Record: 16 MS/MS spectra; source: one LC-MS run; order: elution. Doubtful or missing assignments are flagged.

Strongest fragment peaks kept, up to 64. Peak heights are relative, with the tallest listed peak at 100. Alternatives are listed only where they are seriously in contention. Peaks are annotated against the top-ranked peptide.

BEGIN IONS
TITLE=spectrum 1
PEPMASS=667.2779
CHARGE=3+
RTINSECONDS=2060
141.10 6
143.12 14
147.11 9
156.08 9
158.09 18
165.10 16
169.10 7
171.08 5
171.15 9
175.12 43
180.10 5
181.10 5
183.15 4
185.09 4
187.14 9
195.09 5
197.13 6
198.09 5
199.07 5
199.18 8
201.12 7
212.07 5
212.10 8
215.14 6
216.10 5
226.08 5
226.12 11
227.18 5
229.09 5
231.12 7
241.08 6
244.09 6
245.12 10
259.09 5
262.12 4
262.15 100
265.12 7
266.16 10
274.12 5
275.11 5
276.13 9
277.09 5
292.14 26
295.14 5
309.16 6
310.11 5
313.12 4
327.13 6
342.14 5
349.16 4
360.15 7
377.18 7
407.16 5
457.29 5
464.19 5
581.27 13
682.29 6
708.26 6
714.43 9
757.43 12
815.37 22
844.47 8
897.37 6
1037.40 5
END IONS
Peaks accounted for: nothing assigned
Best hit: not identified

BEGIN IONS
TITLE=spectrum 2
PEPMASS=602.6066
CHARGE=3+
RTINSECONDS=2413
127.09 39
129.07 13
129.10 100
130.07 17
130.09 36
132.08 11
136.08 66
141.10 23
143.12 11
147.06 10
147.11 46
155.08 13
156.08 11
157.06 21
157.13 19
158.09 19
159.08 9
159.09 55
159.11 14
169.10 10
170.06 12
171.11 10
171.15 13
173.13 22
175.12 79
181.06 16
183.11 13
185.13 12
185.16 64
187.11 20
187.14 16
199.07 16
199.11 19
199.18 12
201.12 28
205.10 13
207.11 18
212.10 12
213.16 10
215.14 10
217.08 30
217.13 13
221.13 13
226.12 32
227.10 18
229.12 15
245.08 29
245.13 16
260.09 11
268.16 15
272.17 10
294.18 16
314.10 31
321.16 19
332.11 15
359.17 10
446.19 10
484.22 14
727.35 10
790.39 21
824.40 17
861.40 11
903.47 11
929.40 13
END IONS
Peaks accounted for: 147.11 -> y1; 321.16 -> y2; 484.22 -> y3; 727.35 -> y5; 929.40 -> y7; 213.16 -> b2; 129.10 -> y1-18; 130.09 -> y1-17; 185.16 -> a2; 314.10 -> internal-DES-18; 332.11 -> internal-DES; 446.19 -> internal-SDKD; 136.08 -> Y immonium; 159.09 -> W immonium
Best hit: VIDESFWSDKDYC[Propionamide]K (0.40)

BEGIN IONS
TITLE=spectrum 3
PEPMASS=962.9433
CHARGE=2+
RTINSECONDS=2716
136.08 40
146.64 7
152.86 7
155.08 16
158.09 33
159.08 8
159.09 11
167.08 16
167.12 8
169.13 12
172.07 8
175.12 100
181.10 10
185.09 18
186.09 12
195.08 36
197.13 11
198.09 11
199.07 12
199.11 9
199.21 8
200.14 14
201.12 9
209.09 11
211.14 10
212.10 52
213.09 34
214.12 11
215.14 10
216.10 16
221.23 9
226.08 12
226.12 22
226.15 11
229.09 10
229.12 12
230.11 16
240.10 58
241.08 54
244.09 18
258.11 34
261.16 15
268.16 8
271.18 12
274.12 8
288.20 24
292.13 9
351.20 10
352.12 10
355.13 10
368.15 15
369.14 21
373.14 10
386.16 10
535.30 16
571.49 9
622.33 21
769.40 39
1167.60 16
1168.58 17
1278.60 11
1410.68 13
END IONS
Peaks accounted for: 175.12 -> y1; 535.30 -> y4; 622.33 -> y5; 769.40 -> y6; 1167.60 -> y10; 1410.68 -> y12; 258.11 -> b2; 386.16 -> b3; 158.09 -> y1-17; 240.10 -> b2-18; 241.08 -> b2-17; 368.15 -> b3-18; 369.14 -> b3-17; 230.11 -> a2; 274.12 -> internal-FSG-18; 292.13 -> internal-FSG; 355.13 -> internal-ENE-18; 373.14 -> internal-ENE
Best hit: QEQENEGNNIFSGFK[Formyl]R (0.85)
Calculated monoisotopic mass: 1923.8711 Da

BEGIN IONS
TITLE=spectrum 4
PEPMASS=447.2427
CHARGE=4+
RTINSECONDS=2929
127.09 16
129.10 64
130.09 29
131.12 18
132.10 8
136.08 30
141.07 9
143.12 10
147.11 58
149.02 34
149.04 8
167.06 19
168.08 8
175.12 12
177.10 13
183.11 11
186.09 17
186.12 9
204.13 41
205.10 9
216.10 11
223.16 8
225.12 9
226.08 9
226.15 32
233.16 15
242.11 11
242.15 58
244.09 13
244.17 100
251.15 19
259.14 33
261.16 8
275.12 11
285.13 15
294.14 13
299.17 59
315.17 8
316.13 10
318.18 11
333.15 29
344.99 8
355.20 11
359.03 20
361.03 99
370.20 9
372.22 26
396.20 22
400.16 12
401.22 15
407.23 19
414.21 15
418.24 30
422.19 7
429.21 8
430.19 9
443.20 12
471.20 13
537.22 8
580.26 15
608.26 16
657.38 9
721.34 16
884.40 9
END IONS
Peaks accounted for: 147.11 -> y1; 244.17 -> y2; 407.23 -> y3; 657.38 -> y5; 242.15 -> b2; 299.17 -> b3; 129.10 -> y1-18; 130.09 -> y1-17; 226.15 -> y2-18; 225.12 -> b2-17; 429.21 -> b4-17; 318.18 -> internal-GFI; 333.15 -> internal-QGF; 400.16 -> internal-DFH; 414.21 -> internal-HLY; 422.19 -> internal-FHH; 471.20 -> internal-ADFH; 537.22 -> internal-DFHH; 136.08 -> Y immonium
Best hit: IQGFIVADFHHLYPK with an M+1 precursor (0.90)
Calculated monoisotopic mass: 1783.9410 Da

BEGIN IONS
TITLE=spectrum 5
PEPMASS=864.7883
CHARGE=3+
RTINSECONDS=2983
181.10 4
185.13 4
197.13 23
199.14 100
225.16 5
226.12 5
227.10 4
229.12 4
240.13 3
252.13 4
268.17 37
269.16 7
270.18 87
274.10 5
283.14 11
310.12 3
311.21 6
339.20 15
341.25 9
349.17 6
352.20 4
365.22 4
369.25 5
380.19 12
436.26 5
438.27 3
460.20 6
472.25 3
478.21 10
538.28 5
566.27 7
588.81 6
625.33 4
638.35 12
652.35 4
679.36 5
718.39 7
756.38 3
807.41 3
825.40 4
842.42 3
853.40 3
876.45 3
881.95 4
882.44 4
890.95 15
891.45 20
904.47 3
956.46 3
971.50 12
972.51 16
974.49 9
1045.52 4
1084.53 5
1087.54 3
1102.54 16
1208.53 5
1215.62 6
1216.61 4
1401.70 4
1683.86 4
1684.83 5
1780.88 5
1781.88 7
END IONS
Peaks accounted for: 349.17 -> y3; 478.21 -> y4; 199.14 -> b2; 270.18 -> b3; 369.25 -> b4; 460.20 -> y4-18; 341.25 -> a4; 240.13 -> internal-AAP; 252.13 -> internal-PPG; 268.17 -> internal-AVP; 283.14 -> internal-PGQ; 339.20 -> internal-PVAA; 380.19 -> internal-PPGQ; 566.27 -> internal-PPGQW; 679.36 -> internal-PPGQWI
Best hit: VVAVPVAAPPGQWIGAGGSM[Carbamidomethyl]IVESDK (0.35)

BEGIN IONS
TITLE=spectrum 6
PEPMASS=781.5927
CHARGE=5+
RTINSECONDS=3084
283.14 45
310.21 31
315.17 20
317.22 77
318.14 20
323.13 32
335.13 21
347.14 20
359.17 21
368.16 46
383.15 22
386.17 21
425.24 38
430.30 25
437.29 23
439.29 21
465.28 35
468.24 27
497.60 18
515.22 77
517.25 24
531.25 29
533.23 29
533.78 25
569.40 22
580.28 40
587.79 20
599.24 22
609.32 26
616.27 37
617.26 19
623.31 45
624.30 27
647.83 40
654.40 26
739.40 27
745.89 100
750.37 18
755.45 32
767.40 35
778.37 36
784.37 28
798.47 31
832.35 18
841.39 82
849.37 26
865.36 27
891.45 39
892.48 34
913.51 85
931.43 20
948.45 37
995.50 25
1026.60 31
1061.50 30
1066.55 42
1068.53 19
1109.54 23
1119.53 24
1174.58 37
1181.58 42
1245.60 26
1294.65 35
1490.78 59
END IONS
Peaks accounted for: 317.22 -> y3; 430.30 -> y4; 654.40 -> y6; 755.45 -> y7; 1066.55 -> y9; 533.78 -> y9^2+; 1181.58 -> y10; 1294.65 -> y11; 647.83 -> y11^2+; 1490.78 -> y13; 745.89 -> y13^2+; 497.60 -> y13^3+; 891.45 -> y16^2+; 386.17 -> b4; 533.23 -> b5; 849.37 -> b8; 368.16 -> b4-18; 515.22 -> b5-18; 616.27 -> b6-18; 617.26 -> b6-17; 832.35 -> b8-17; 283.14 -> internal-PGQ; 310.21 -> internal-PVL; 315.17 -> internal-SQV; 335.13 -> internal-NGY; 359.17 -> internal-IMN; 383.15 -> internal-MNH; 425.24 -> internal-PVLD
Best hit: EAANFTSQVIIMNHPGQIGNGYAPVLDC[Propionamide]HTSHIAVK (0.40)

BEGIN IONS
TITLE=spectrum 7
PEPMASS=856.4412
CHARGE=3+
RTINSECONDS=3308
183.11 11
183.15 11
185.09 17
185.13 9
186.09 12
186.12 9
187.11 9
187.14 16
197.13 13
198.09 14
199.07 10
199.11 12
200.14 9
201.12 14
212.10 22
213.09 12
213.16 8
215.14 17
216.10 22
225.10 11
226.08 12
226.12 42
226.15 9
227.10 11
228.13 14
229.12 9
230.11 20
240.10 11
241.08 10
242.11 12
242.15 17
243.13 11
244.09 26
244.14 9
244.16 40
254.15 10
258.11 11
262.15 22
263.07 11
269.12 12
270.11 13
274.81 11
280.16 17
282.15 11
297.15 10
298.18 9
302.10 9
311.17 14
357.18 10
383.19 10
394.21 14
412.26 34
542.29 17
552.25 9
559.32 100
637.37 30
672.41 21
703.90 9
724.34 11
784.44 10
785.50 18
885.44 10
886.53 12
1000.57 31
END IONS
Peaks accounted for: 262.15 -> y2; 559.32 -> y5; 280.16 -> y5^2+; 672.41 -> y6; 785.50 -> y7; 886.53 -> y8; 1000.57 -> y9; 244.14 -> y2-18; 542.29 -> y5-17; 254.15 -> b3-18; 311.17 -> b4-18; 244.16 -> a3; 298.18 -> internal-IPS; 302.10 -> internal-DEG
Best hit: GLTGSDEGLHSLSNQANTLIPSLSR (0.90)
Calculated monoisotopic mass: 2566.2987 Da

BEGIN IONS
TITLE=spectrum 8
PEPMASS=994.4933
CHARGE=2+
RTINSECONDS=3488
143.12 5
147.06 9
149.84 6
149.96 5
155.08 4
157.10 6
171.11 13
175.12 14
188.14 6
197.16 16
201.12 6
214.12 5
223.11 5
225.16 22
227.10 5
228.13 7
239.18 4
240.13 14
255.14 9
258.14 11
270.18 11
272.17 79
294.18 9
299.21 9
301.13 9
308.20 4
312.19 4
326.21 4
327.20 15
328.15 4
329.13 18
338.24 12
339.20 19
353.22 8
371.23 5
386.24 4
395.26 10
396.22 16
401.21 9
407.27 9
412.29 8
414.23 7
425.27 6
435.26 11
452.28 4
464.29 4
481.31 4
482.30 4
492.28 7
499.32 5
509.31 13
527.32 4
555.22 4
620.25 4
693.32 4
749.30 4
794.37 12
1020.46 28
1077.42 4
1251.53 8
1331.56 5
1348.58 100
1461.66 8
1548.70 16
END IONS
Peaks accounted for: 175.12 -> y1; 272.17 -> y2; 401.21 -> y3; 693.32 -> y5; 794.37 -> y6; 1020.46 -> y8; 1251.53 -> y10; 1348.58 -> y11; 1461.66 -> y12; 1548.70 -> y13; 157.10 -> b2; 270.18 -> b3; 327.20 -> b4; 527.32 -> b6; 255.14 -> y2-17; 1331.56 -> y11-17; 509.31 -> b6-18; 299.21 -> a4; 499.32 -> a6; 143.12 -> internal-LG-28; 155.08 -> internal-PG; 171.11 -> internal-LG; 201.12 -> internal-LS; 227.10 -> internal-PE; 240.13 -> internal-GLS-18; 258.14 -> internal-GLS; 328.15 -> internal-PET; 329.13 -> internal-PGC[Propionamide]; 371.23 -> internal-LGLS; 555.22 -> internal-PGC[Propionamide]PE; 620.25 -> internal-PETYE; 749.30 -> internal-PETYEE
Best hit: GVLGLSLPGC[Propionamide]PETYEEPR (0.75)

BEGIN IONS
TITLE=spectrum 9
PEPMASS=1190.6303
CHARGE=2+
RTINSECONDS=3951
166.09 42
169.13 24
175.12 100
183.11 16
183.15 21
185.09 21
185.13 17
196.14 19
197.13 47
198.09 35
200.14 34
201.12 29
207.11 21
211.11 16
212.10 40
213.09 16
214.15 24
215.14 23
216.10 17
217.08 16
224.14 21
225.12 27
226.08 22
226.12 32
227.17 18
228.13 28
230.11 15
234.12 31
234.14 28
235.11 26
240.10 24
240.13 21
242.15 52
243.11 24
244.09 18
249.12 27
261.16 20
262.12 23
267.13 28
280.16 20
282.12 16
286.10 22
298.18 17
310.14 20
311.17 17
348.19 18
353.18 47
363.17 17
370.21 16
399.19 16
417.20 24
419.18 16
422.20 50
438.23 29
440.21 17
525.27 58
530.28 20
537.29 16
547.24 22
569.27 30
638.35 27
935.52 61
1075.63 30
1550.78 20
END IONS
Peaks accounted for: 234.14 -> y2; 438.23 -> y4; 525.27 -> y5; 638.35 -> y6; 935.52 -> y9; 1550.78 -> y15; 242.15 -> b2; 370.21 -> b3; 224.14 -> b2-18; 225.12 -> b2-17; 353.18 -> b3-17; 440.21 -> b4-17; 214.15 -> a2; 280.16 -> internal-PSL-18; 298.18 -> internal-PSL; 348.19 -> internal-SFL; 363.17 -> internal-QSF
Best hit: QLQSFLLSGTQNQPSLLSGFSK (0.90)
Calculated monoisotopic mass: 2379.2434 Da

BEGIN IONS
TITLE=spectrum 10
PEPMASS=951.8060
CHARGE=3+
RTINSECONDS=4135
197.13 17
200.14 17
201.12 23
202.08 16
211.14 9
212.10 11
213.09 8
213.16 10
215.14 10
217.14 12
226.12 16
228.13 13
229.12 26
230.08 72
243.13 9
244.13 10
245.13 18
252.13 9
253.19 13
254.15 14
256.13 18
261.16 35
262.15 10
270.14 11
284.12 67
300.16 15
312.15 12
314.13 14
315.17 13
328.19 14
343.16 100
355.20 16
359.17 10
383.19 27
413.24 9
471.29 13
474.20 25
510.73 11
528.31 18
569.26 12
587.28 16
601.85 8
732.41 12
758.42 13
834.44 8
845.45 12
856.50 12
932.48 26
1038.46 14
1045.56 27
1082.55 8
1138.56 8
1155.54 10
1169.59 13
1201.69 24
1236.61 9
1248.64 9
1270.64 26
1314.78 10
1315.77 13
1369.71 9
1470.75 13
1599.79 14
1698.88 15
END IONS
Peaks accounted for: nothing assigned
Best hit: no confident match

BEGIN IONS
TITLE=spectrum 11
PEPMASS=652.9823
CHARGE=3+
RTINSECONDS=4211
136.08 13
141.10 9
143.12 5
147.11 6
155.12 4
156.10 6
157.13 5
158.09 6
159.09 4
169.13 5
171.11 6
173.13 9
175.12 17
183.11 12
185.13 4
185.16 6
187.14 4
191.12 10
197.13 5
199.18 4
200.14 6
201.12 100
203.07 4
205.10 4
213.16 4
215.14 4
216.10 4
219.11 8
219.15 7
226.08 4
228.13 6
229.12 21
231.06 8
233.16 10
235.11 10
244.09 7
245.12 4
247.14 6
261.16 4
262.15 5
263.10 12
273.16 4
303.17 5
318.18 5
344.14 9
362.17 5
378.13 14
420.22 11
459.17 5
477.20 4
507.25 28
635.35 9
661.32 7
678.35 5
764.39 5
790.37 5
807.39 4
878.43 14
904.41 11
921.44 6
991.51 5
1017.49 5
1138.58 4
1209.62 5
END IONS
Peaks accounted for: nothing assigned
Best hit: unassigned

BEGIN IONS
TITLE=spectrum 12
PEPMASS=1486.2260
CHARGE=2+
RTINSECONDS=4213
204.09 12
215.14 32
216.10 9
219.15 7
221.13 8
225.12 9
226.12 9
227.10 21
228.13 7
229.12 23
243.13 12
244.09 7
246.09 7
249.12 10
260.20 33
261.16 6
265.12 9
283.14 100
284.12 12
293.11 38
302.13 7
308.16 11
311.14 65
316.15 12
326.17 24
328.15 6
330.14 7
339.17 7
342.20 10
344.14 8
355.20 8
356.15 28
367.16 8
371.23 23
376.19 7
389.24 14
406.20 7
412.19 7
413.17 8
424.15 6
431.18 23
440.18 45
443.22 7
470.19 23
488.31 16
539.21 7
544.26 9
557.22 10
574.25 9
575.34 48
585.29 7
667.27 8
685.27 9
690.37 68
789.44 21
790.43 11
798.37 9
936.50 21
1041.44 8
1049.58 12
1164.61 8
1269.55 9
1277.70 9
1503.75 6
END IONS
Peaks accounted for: 260.20 -> y2; 389.24 -> y3; 488.31 -> y4; 575.34 -> y5; 690.37 -> y6; 789.44 -> y7; 936.50 -> y8; 1049.58 -> y9; 1164.61 -> y10; 1277.70 -> y11; 311.14 -> b2; 440.18 -> b3; 371.23 -> y3-18; 1503.75 -> y13-17; 283.14 -> a2; 412.19 -> a3; 215.14 -> internal-IT; 216.10 -> internal-SQ; 225.12 -> internal-EI-18; 227.10 -> internal-PE; 229.12 -> internal-DL; 243.13 -> internal-EI; 244.09 -> internal-EN; 261.16 -> internal-IF; 265.12 -> internal-YE-28; 284.12 -> internal-VN[Deamidated]S-18; 293.11 -> internal-YE; 302.13 -> internal-VN[Deamidated]S; 316.15 -> internal-SVE; 328.15 -> internal-TPE; 330.14 -> internal-NSQ; 342.20 -> internal-LDI; 344.14 -> internal-DLD; 356.15 -> internal-PEE; 376.19 -> internal-DIF; 406.20 -> internal-YEI; 431.18 -> internal-N[Deamidated]SVE; 443.22 -> internal-NSQL; 470.19 -> internal-PEEN
Best hit: FYEITPEENSQLQDLDIFVN[Deamidated]SVEIK (0.99)
Calculated monoisotopic mass: 2970.4386 Da

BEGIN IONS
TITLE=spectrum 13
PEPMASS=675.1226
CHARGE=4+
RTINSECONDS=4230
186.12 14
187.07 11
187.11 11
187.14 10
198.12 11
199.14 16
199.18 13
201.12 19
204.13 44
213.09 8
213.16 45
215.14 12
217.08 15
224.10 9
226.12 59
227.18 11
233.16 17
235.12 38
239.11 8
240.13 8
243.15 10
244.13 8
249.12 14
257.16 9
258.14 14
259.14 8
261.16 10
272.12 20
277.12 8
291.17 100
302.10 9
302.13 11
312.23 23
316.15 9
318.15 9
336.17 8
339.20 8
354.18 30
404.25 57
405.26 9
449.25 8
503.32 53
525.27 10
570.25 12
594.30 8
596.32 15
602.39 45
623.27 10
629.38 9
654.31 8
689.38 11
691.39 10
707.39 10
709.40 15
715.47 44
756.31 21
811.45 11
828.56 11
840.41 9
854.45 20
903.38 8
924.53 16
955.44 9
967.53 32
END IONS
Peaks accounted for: 204.13 -> y2; 291.17 -> y3; 404.25 -> y4; 503.32 -> y5; 602.39 -> y6; 715.47 -> y7; 828.56 -> y8; 689.38 -> y13^2+; 259.14 -> b2; 594.30 -> b5; 707.39 -> b6; 854.45 -> b7; 967.53 -> b8; 186.12 -> y2-18; 187.11 -> y2-17; 240.13 -> internal-LSG-18; 258.14 -> internal-LSG; 302.10 -> internal-DAD; 312.23 -> internal-LVV; 318.15 -> internal-PHT-18; 336.17 -> internal-PHT; 339.20 -> internal-LPQ; 354.18 -> internal-PQQ; 449.25 -> internal-PHTI; 570.25 -> internal-PQQTD; 596.32 -> internal-PHTIF; 709.40 -> internal-PHTIFL
Best hit: SK[Carbamyl]PHTIFLPQQTDADFILVVLSGK (0.70); alternatively [Carbamyl]-SKPHTIFLPQQTDADFILVVLSGK (0.15)

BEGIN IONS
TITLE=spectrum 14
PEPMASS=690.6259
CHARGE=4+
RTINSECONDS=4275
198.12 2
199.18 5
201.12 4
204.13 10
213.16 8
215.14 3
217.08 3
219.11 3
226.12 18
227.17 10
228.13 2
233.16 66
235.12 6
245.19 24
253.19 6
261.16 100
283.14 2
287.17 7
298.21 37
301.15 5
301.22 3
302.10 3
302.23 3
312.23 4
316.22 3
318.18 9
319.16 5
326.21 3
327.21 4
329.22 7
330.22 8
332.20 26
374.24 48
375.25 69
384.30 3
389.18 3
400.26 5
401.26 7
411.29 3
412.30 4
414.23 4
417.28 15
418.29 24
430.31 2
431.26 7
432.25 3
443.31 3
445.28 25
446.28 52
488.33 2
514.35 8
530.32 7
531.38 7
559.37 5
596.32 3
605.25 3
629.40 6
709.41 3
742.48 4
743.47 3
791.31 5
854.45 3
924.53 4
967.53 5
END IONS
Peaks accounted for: 204.13 -> y2; 318.18 -> y3; 431.26 -> y4; 530.32 -> y5; 629.40 -> y6; 742.48 -> y7; 854.45 -> b7; 967.53 -> b8; 301.15 -> y3-17; 414.23 -> y4-17
Best hit: SK[Carbamyl]PHTLFLPQYTDADFILVVLNGK (0.25); alternatively [Carbamyl]-SKPHTLFLPQYTDADFILVVLNGK (0.05)

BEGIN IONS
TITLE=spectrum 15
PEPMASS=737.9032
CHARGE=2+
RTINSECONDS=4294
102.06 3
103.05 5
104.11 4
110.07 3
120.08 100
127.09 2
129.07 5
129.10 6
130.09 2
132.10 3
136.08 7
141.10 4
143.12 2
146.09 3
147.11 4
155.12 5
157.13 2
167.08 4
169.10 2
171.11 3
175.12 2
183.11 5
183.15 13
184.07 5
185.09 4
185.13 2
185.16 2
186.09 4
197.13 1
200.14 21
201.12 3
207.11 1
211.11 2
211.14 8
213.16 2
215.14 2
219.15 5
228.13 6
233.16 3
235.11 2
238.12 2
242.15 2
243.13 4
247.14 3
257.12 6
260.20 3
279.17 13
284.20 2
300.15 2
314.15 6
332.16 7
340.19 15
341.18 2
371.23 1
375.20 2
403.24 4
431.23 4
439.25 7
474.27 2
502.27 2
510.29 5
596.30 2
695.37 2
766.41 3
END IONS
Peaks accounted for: 132.10 -> y1; 279.17 -> y2; 129.07 -> b2; 257.12 -> b3; 596.30 -> b6; 695.37 -> b7; 766.41 -> b8; 300.15 -> internal-EVA; 314.15 -> internal-PSF-18; 332.16 -> internal-PSF; 340.19 -> internal-PIE; 431.23 -> internal-PSFV; 439.25 -> internal-PIEV; 510.29 -> internal-PIEVA; 102.06 -> E immonium; 120.08 -> F immonium
Best hit: AGQPIEVAPSFVFL (0.65)

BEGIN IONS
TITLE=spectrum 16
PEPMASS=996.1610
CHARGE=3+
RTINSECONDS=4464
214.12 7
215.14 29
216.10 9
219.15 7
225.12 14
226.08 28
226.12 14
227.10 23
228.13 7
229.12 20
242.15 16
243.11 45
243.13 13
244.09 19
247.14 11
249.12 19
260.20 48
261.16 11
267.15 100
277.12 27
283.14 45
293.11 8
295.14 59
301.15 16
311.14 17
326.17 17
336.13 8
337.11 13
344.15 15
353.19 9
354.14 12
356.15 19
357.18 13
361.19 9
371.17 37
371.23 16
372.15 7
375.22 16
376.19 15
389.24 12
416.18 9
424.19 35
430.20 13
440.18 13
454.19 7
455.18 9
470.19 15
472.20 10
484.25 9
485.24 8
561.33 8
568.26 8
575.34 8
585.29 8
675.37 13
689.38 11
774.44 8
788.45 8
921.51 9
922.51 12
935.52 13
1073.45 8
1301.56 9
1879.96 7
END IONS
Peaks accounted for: 260.20 -> y2; 389.24 -> y3; 575.34 -> y5; 689.38 -> y6; 788.45 -> y7; 935.52 -> y8; 1879.96 -> y16; 295.14 -> b2; 424.19 -> b3; 371.23 -> y3-18; 267.15 -> a2; 283.14 -> internal-VNS-18; 301.15 -> internal-VNS; 356.15 -> internal-PEE; 361.19 -> internal-FVN; 376.19 -> internal-DIF; 470.19 -> internal-PEEN
Best hit: FFEITPEENPQLQDLDIFVNSVEIK and a sodium ion in place of a proton (+21.982 Da), position not fixed by the fragments (0.40)

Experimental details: The digestion used trypsin. Fragmentation was done with HCD.